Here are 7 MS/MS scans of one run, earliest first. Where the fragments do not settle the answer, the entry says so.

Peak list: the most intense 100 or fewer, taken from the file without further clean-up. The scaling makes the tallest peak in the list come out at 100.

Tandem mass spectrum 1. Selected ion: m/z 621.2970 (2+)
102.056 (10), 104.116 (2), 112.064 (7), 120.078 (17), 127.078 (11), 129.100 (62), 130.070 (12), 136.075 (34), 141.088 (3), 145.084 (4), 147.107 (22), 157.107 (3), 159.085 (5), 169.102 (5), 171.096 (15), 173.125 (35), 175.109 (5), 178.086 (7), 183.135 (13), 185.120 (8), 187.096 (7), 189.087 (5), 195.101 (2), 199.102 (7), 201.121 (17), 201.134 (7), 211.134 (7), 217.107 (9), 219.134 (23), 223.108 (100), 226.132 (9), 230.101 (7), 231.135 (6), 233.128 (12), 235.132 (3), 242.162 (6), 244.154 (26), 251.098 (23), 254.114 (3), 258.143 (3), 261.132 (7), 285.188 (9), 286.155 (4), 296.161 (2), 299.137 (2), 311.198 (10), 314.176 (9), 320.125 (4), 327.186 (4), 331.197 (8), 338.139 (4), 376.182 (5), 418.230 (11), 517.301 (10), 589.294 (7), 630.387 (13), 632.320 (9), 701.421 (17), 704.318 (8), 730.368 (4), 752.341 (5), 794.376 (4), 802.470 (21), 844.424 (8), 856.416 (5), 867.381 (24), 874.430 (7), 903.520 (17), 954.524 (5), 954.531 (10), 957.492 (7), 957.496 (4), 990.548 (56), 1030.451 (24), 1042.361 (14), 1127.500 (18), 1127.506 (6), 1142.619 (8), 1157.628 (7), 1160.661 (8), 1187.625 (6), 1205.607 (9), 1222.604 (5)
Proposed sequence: IPYYDNVNDK selected as M+1 (fairly confident)
Intensity explained: 12%; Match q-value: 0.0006
Fragment matches: immonium Y = 136.075, y3 = 376.182, y5 = 589.294, y6 = 704.318, y7 = 867.381, y8 = 1030.451, y9 = 1127.500

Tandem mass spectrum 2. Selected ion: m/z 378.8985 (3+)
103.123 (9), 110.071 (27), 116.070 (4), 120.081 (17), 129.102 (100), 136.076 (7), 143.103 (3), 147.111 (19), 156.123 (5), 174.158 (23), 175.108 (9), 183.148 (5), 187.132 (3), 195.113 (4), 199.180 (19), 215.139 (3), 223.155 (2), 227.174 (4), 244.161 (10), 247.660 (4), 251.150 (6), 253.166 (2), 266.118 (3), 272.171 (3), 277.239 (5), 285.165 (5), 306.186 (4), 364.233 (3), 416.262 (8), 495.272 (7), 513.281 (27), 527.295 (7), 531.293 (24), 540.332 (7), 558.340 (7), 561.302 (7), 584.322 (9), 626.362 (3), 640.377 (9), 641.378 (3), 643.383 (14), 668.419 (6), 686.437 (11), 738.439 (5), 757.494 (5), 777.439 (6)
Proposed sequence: RQLELHLPK selected as M+1 (confident)
Intensity explained: 43%; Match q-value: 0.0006
Fragment matches: immonium H = 110.071, y1-H2O = 129.102, y1 = 147.111, y2 = 244.161, y4^2 = 247.660, b2 = 285.165, int. LHL = 364.233, y7-H2O^2 = 416.262, b4 = 527.295, b5 = 640.377, b5 13C = 641.378, b6 = 777.439

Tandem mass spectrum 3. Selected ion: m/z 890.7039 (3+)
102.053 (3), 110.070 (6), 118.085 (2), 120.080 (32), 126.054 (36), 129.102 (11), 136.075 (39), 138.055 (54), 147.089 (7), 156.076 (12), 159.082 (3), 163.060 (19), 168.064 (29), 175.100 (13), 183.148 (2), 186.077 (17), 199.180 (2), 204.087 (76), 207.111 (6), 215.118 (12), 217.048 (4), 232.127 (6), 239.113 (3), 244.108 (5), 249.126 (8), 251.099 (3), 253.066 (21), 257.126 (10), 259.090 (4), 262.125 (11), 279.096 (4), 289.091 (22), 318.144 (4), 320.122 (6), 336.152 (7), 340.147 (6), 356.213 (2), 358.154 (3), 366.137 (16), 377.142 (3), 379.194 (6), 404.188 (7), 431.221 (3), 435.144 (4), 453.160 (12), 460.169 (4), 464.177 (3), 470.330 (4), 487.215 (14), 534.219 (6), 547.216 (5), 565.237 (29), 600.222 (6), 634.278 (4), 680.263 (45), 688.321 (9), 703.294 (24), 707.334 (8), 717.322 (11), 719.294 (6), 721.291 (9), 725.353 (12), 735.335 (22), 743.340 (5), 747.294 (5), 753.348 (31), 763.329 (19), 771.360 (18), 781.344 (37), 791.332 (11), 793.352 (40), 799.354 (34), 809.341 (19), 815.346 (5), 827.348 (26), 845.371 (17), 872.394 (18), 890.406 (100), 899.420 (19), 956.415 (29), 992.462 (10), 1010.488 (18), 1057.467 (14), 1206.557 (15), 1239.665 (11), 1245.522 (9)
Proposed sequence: SSYDFFSQSNFDSTTYLDN[Deamidated]GMSR (leaning)
Fragment matches: immonium F = 120.080, immonium Y = 136.075, b3-H2O = 320.122, int. NFD = 377.142, b4-H2O = 435.144, b4 = 453.160, int. SNFD = 464.177, y5-H2O = 547.216, y5 = 565.237, b5 = 600.222, y6 = 680.263, b6 = 747.294, y7 = 793.352, y8 = 956.415, y9 = 1057.467, y11 = 1245.522

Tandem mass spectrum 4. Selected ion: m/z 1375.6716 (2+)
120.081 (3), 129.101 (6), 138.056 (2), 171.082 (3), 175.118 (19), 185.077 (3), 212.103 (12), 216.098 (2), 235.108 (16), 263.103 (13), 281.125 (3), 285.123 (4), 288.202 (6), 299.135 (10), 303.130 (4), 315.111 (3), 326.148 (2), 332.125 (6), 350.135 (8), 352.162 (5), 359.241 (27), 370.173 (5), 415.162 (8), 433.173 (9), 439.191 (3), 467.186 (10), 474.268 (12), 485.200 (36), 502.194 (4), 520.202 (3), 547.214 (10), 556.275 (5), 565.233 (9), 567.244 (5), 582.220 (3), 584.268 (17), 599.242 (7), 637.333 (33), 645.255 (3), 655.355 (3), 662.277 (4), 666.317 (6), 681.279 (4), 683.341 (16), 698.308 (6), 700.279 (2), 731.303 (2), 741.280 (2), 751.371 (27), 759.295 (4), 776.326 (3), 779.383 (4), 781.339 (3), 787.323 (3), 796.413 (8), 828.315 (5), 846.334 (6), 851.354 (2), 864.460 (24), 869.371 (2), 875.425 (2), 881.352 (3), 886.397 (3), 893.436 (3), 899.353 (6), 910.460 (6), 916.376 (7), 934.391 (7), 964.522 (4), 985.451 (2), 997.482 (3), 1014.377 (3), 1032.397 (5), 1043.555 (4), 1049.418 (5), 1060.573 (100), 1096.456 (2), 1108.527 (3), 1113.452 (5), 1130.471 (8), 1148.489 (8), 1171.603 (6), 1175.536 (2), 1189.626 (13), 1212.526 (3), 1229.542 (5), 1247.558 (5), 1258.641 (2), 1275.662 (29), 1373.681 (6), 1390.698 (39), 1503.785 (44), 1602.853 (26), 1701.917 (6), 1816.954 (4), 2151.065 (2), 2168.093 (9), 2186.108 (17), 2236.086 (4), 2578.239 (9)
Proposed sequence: DFSTNPNSADVVLN[Deamidated]SQPVLNYDALR (leaning); else DFSTNPNSADVVLNSQ[Deamidated]PVLNYDALR (doubtful)
These differ only in where the modification sits.
Fragment matches for the leading candidate: immonium F = 120.081, y1 = 175.118, int. NP = 212.103, int. TN = 216.098, a2 = 235.108, b2 = 263.103, int. PNS-H2O = 281.125, y2 = 288.202, int. PNS = 299.135, int. STN = 303.130, int. NPN = 326.148, b3-H2O = 332.125, b3 = 350.135, y3 = 359.241, int. PNSA = 370.173, b4-H2O = 433.173, y4 = 474.268, int. PNSAD = 485.200, b5-H2O = 547.214, b5 = 565.233, int. PNSADV = 584.268, y5 = 637.333, b6-NH3 = 645.255, b6 = 662.277, y6 = 751.371, b7-NH3 = 759.295, b7 = 776.326, b8-NH3 = 846.334, y7 = 864.460, b9-H2O = 916.376, b9 = 934.391, b10-NH3 = 1032.397, y9-NH3 = 1043.555, b10 = 1049.418, y9 = 1060.573, b11-H2O = 1130.471, b11 = 1148.489, y10-NH3 = 1171.603, b12-H2O = 1229.542, b12 = 1247.558, y11-NH3 = 1258.641, y11 = 1275.662, y12-NH3 = 1373.681, y12 = 1390.698, y13 = 1503.785, y14 = 1602.853, y15 = 1701.917, y16 = 1816.954, y20-H2O = 2168.093, y20 = 2186.108

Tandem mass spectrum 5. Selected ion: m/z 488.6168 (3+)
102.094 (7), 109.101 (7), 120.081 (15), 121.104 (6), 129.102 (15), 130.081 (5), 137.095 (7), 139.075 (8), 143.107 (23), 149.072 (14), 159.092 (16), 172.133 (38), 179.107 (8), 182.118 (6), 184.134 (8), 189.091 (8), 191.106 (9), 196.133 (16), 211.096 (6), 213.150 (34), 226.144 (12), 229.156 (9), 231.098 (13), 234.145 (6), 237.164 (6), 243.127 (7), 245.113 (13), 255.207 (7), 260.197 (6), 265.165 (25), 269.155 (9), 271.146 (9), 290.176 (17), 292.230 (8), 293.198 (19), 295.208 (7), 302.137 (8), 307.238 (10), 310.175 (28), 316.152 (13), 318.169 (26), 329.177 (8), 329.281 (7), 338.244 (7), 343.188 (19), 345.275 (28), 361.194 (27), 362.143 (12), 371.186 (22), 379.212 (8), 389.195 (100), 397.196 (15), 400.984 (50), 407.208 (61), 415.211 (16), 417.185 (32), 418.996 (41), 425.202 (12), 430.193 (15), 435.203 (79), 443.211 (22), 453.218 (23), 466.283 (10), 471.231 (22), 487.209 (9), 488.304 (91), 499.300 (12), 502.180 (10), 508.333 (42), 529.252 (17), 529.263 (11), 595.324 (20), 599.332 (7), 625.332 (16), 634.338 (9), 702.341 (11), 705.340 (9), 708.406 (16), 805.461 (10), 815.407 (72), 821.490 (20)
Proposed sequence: TEAQVLLLWVYK selected as M+1 (fairly confident)
Intensity explained: 11%; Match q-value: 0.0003
Fragment matches: y1-H2O = 129.102, immonium W = 159.092, b2 = 231.098, b3 = 302.137, y2 = 310.175, b4 = 430.193, b5 = 529.263, y4 = 595.324, y5 = 708.406, y6 = 821.490

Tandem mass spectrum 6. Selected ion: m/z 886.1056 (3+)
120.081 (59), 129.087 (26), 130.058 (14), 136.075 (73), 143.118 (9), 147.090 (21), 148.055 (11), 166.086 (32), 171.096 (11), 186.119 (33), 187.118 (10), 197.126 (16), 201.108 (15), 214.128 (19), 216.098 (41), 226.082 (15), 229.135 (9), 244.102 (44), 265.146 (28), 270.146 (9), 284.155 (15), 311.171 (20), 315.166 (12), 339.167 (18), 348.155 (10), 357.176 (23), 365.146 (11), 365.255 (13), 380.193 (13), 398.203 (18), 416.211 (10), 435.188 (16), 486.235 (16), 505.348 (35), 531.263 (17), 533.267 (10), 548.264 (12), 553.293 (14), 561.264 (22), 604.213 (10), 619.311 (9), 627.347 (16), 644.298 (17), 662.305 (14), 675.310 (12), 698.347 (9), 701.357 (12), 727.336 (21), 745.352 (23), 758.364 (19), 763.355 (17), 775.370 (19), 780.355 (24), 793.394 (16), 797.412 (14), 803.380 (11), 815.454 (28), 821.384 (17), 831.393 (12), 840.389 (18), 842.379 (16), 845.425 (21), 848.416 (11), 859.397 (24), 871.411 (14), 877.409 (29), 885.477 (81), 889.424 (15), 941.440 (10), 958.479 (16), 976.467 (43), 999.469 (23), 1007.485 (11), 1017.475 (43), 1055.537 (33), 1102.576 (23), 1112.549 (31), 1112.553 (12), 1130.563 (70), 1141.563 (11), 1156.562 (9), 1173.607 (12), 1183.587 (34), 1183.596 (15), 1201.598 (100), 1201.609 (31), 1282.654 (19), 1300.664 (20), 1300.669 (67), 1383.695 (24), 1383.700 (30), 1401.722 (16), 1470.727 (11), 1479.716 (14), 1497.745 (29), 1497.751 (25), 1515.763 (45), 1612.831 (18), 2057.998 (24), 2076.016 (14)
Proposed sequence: ENLFFTHQLAVTNPVSNYTTNVF (confident)
Intensity explained: 45%; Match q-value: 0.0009
Fragment matches: immonium F = 120.081, immonium Y = 136.075, y1 = 166.086, a2 = 216.098, b2-H2O = 226.082, int. NPV = 311.171, int. VTN = 315.166, b3-H2O = 339.167, b3 = 357.176, int. SNY = 365.146, int. NPVS = 398.203, int. TTNV = 416.211, b4-H2O = 486.235, int. PVSNY = 561.264, b12^2 = 701.357, y6-NH3 = 727.336, y7-H2O = 840.389, b7-H2O = 871.411, b7 = 889.424, b8-H2O = 999.469, b8 = 1017.475, b9-H2O = 1112.553, b9 = 1130.563, y10 = 1141.563, a10 = 1173.607, b10-H2O = 1183.587, b10 = 1201.598, b11-H2O = 1282.654, b11 = 1300.669, b12-H2O = 1383.700, b12 = 1401.722, b13-H2O = 1497.751, b13 = 1515.763, b14 = 1612.831, b18-H2O = 2057.998, b18 = 2076.016

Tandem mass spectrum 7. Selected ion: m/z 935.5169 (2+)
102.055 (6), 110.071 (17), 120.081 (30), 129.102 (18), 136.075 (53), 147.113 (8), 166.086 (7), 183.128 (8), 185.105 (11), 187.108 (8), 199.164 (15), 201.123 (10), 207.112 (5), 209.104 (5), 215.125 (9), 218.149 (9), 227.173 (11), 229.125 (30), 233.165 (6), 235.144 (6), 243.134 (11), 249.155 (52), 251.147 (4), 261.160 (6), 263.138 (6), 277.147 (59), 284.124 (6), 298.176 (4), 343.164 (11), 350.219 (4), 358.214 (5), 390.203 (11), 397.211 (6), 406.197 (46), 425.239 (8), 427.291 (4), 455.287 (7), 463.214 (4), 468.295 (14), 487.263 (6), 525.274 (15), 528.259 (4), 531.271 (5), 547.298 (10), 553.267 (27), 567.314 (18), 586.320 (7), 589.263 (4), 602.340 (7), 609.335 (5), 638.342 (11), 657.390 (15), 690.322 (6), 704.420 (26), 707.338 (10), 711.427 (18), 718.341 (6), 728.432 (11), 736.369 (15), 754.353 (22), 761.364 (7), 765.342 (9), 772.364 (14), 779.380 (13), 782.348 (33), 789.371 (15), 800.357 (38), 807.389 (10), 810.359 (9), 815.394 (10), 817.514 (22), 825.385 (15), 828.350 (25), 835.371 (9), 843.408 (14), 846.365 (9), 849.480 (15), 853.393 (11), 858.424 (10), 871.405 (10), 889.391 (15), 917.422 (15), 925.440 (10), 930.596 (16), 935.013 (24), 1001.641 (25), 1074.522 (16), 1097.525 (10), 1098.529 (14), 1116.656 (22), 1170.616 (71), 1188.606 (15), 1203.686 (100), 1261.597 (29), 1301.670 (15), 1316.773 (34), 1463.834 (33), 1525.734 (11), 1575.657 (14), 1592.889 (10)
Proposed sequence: YLEFISDAIIHVLHAK selected as M+1 (confident)
Intensity explained: 40%; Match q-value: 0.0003
Fragment matches: immonium E = 102.055, immonium H = 110.071, immonium F = 120.081, y1-H2O = 129.102, immonium Y = 136.075, y1 = 147.113, y2-NH3 = 201.123, y2 = 218.149, a2 = 249.155, int. IHV = 350.219, int. LEF = 390.203, b3 = 406.197, y4 = 468.295, a4 = 525.274, b4 = 553.267, y11^2 = 602.340, y6 = 704.420, y7 = 817.514, y8 = 930.596, precursor^2 = 935.013, y9 = 1001.641, y10 = 1116.656, y11 = 1203.686, y12 = 1316.773, y13 = 1463.834, y14 = 1592.889

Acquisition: Proteins were digested with trypsin.